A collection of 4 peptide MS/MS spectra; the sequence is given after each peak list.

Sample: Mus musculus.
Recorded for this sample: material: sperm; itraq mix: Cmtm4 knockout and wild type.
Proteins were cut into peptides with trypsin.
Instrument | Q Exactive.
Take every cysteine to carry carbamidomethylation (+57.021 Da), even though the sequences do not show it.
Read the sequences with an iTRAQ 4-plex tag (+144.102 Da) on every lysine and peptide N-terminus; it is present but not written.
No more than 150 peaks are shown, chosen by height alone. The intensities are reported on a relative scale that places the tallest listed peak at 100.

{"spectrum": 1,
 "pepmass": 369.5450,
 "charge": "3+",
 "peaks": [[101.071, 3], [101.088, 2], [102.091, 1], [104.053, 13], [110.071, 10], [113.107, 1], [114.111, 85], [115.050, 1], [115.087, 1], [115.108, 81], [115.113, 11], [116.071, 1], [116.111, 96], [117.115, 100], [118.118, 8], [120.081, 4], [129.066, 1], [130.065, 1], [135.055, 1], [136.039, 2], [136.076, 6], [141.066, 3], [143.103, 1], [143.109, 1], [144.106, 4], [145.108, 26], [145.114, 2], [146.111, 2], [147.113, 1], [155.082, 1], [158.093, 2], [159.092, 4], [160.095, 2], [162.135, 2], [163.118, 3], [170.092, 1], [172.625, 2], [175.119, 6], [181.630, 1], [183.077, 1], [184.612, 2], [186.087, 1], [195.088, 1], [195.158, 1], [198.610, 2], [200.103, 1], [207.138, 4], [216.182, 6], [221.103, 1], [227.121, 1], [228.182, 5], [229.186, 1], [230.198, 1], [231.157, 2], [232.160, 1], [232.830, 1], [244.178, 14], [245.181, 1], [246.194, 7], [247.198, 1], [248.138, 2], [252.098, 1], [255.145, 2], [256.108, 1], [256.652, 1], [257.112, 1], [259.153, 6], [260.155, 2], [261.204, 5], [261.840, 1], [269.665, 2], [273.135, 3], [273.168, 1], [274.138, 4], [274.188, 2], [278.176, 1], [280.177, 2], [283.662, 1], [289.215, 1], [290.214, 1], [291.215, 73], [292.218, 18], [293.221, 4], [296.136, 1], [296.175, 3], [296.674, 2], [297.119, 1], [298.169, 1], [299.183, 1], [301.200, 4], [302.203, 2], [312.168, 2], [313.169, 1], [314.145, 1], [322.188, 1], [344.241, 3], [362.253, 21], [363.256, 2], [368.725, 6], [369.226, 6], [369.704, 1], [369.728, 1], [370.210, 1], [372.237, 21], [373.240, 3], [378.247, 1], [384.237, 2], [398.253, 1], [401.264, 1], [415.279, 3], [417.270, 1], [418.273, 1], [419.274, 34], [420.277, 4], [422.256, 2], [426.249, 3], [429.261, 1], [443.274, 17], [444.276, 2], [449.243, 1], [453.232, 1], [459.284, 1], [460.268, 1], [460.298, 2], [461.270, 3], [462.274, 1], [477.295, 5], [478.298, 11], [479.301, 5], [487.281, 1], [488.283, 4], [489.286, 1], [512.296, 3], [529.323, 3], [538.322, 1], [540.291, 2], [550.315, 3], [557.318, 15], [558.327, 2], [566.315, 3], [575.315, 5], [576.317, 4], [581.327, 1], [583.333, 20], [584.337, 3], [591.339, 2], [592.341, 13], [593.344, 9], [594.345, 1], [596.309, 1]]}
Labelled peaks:
imm. Q 101.071
imm. M 104.053
tag reporter 114.111
tag reporter 115.108
tag reporter 115.113
tag reporter 116.111
tag reporter 117.115
tag reporter iso1 118.118
internal GA 129.066
cleaved tag 145.108
cleaved tag iso1 146.111
internal AN-28 158.093
y2(2+) 181.630
internal AN 186.087
internal QA 200.103
a1 216.182
b1 244.178
b1 iso1 245.181
y1-17 274.188
y1 291.215
y1 iso1 292.218
y1 iso2 293.221
internal QAN 314.145
a2 344.241
y2 362.253
y2 iso1 363.256
b2 372.237
b2 iso1 373.240
y3-18 401.264
a3 415.279
y3 419.274
y3 iso1 420.277
b3-17 426.249
b3 443.274
b3 iso1 444.276
a4 529.323
b4-17 540.291
y4 550.315
b4 557.318
Call: VQANMGAK (prob. 99%)
Share of listed intensity explained: 71%; Cleavages seen: 7 of 7; From protein: Methylmalonate-semialdehyde/malonate-semialdehyde dehydrogenase [acylating], mitochondrial (Aldh6a1, Q9EQ20); Order taken from the database: none

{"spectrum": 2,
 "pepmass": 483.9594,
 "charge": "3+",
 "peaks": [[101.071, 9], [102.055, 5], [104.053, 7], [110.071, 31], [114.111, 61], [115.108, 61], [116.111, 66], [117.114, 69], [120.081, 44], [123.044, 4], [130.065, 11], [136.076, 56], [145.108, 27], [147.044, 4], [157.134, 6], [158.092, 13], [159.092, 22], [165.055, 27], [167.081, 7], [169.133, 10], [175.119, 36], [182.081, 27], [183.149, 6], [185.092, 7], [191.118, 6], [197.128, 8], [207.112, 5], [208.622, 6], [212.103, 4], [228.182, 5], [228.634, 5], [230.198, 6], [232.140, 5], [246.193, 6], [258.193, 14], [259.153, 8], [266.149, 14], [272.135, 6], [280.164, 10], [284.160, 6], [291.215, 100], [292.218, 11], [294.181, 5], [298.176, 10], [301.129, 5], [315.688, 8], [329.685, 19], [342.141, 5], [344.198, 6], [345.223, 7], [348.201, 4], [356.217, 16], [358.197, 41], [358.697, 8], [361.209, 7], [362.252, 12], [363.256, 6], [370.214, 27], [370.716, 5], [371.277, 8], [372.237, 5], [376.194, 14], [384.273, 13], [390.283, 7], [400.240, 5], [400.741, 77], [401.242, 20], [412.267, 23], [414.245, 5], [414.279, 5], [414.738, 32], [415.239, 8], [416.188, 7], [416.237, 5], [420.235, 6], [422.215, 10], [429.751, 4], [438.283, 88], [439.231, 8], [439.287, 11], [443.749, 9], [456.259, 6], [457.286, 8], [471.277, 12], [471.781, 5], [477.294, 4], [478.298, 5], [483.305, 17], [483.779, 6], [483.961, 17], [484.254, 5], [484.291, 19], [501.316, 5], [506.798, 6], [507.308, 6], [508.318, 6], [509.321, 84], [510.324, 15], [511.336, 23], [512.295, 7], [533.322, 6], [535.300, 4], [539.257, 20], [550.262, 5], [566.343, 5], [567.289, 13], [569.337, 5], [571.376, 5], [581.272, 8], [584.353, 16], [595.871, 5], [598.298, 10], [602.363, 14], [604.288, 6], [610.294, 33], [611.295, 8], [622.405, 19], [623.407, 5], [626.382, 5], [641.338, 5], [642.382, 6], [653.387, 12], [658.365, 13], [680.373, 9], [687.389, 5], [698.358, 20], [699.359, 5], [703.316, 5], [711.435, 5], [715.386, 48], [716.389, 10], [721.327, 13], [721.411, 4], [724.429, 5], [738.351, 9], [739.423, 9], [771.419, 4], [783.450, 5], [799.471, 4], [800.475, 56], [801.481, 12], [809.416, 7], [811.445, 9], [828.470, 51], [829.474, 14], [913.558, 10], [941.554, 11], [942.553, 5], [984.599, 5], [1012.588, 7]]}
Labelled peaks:
imm. E 102.055
tag reporter 114.111
tag reporter 115.108
tag reporter 116.111
tag reporter 117.114
imm. F 120.081
cleaved tag 145.108
b2(2+) 208.622
a1 232.140
y1 291.215
y1 iso1 292.218
b4(2+) 329.685
b5(2+) 358.197
b5(2+) iso1 358.697
b6(2+) 414.738
b6(2+) iso1 415.239
b2 416.237
y2 438.283
y2 iso1 439.287
internal RLEG 456.259
b7(2+) 471.277
b7(2+) iso1 471.781
parent(3+) 483.961
parent(3+) iso1 484.291
b8(2+) 506.798
y3 509.321
y3 iso1 510.324
b3-17 512.295
y9(2+) 595.871
y4 622.405
y4 iso1 623.407
b4-17 641.338
b4 658.365
a5 687.389
b5-17 698.358
b5-17 iso1 699.359
b5 715.386
b5 iso1 716.389
a6 800.475
a6 iso1 801.481
b6-17 811.445
b6 828.470
b6 iso1 829.474
a7 913.558
b7 941.554
b7 iso1 942.553
a8 984.599
b8 1012.588
Call: DRLEGLLAFK (prob. 99%)
Share of listed intensity explained: 52%; Cleavages seen: 8 of 9; From protein: Methylglutaconyl-CoA hydratase, mitochondrial (Auh, Q9JLZ3); Order taken from the database: L3-E4

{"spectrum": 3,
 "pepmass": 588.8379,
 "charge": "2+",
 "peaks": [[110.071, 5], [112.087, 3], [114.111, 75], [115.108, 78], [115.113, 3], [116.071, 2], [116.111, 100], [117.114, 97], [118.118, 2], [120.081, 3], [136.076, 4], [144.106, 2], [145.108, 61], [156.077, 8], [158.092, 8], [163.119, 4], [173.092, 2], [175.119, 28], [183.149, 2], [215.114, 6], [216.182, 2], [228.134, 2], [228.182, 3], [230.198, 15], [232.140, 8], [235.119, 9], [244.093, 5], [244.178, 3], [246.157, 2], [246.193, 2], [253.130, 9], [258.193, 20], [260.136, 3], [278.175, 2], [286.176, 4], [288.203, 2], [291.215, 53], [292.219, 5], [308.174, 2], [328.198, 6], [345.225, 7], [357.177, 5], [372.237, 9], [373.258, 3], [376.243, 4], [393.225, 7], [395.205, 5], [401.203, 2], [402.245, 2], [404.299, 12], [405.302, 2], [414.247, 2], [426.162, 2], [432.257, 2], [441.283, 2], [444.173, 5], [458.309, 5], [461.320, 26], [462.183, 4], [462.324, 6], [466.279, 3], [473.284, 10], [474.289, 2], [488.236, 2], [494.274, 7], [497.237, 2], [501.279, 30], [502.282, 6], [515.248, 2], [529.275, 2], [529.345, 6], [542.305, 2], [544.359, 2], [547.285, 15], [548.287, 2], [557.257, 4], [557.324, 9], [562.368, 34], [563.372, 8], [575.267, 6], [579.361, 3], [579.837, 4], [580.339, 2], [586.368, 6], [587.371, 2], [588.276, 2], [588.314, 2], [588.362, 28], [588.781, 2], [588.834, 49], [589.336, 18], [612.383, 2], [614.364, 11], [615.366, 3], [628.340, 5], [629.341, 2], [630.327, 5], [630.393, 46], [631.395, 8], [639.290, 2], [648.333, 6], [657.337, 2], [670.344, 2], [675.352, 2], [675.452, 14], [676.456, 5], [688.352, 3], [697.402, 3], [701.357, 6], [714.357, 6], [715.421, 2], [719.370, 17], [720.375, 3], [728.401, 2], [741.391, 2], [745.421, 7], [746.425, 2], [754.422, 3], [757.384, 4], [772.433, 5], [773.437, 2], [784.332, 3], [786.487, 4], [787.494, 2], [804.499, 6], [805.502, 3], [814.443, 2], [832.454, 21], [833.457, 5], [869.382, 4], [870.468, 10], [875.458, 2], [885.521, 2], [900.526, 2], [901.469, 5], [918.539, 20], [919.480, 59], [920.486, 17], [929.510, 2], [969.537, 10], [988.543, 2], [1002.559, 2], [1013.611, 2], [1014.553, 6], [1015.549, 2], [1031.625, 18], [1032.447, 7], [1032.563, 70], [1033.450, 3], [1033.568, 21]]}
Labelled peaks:
imm. R-17 112.087
tag reporter 114.111
tag reporter 115.108
tag reporter 115.113
tag reporter 116.111
tag reporter 117.114
tag reporter iso1 118.118
cleaved tag 145.108
y1-17 158.092
y1 175.119
y2-17 215.114
a1 230.198
y2 232.140
b1 258.193
internal TAL 286.176
y3-17 328.198
b2 345.225
internal DTAL 401.203
b3-18 414.247
b3 432.257
y4-17 441.283
y4 458.309
b4-18 529.275
y5 529.345
b4 547.285
b4 iso1 548.287
parent-18(2+) 579.837
parent-18(2+) iso1 580.339
y6-18 612.383
b5-18 630.327
y6 630.393
y6 iso1 631.395
b5 648.333
b6-18 701.357
b6 719.370
b6 iso1 720.375
y7 745.421
y7 iso1 746.425
b7-18 814.443
b7 832.454
b7 iso1 833.457
y9-18 901.469
y9 919.480
y9 iso1 920.486
b9 1002.559
Call: LSSDTALLGR (prob. 99%)
Share of listed intensity explained: 51%; Cleavages seen: 9 of 9; From protein: ATP-binding cassette sub-family B member 10, mitochondrial (Abcb10, Q9JI39); Order taken from the database: none

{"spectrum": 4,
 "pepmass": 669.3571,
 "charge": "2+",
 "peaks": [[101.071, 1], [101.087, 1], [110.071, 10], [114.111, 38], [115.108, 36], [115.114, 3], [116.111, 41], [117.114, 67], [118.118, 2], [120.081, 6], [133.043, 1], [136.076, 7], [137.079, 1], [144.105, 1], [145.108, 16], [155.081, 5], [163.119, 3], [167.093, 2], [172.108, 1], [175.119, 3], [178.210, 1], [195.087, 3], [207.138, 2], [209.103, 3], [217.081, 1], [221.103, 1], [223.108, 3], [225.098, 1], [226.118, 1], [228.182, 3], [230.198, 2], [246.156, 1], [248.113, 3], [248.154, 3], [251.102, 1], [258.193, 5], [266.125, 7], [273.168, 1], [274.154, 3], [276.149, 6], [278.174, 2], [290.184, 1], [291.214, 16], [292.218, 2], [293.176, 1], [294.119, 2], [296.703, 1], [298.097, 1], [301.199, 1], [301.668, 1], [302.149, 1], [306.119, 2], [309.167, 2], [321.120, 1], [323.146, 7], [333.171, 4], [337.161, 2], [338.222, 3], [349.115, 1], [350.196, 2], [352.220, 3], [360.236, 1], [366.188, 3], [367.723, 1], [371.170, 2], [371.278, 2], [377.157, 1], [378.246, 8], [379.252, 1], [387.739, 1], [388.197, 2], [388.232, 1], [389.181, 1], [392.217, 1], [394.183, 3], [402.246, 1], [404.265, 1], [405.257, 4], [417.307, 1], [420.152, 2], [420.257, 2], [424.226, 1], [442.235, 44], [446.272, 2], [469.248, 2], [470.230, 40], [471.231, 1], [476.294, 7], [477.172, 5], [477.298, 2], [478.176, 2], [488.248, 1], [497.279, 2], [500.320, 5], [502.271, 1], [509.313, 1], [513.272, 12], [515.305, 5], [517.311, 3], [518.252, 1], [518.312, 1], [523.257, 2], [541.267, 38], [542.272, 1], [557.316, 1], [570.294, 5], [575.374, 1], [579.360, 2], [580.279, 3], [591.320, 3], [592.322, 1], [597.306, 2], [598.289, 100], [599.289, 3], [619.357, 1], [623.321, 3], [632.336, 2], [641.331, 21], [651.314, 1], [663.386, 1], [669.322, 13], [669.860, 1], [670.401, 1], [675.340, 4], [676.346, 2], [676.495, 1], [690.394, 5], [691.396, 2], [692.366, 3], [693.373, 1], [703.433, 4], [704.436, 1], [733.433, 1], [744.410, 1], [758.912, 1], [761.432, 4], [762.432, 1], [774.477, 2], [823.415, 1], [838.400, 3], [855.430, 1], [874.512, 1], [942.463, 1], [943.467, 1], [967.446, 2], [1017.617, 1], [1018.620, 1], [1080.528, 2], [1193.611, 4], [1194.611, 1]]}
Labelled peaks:
imm. H 110.071
tag reporter 114.111
tag reporter 115.108
tag reporter 115.114
tag reporter 116.111
tag reporter 117.114
tag reporter iso1 118.118
imm. C(cam) 133.043
imm. Y 136.076
imm. Y iso1 137.079
cleaved tag 145.108
a1 230.198
b1 258.193
y1 291.214
y1 iso1 292.218
y2-18 360.236
b2 371.278
y2 378.246
y2 iso1 379.252
b3 500.320
y3 515.305
b4 663.386
y4 675.340
y4 iso1 676.346
b5 823.415
y5 838.400
b6-18 942.463
b6-18 iso1 943.467
y6 967.446
y7 1080.528
Call: LIEYCHSK (prob. 90%)
Share of listed intensity explained: 36%; Cleavages seen: 7 of 7; From protein: Aldo-keto reductase family 1 member B1 (Akr1b1, P45376); Order taken from the database: none